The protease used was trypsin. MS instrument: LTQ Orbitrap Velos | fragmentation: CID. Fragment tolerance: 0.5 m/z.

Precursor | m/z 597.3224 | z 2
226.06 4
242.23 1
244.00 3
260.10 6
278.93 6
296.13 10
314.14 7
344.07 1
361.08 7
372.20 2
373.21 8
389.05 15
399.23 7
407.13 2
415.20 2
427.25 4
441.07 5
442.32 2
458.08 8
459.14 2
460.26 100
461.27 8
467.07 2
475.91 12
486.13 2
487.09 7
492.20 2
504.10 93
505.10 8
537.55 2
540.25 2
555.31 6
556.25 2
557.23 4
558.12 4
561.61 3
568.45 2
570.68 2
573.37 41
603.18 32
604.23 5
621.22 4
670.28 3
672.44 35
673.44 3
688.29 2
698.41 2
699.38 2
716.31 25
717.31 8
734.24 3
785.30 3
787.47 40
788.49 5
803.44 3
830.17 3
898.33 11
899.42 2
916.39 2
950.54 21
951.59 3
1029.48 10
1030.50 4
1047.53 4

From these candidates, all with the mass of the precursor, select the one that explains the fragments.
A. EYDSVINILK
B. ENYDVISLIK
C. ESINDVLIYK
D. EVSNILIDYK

B

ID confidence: 0.99
Fragment ions: 226.06: b2-H2O, 244.00: b2, 260.10: y2, 373.21: y3, 389.05: b3-H2O, 442.32: y4-H2O, 460.26: y4, 461.27: y4 isotope, 475.91: y8++, 504.10: b4-H2O, 555.31: y5-H2O, 556.25: y5-H2O isotope, 573.37: y5, 603.18: b5-H2O, 621.22: b5, 672.44: y6, 673.44: y6 isotope, 716.31: b6-H2O, 734.24: b6, 787.47: y7, 788.49: y7 isotope, 803.44: b7-H2O, 916.39: b8-H2O, 950.54: y8, 951.59: y8 isotope, 1029.48: b9-H2O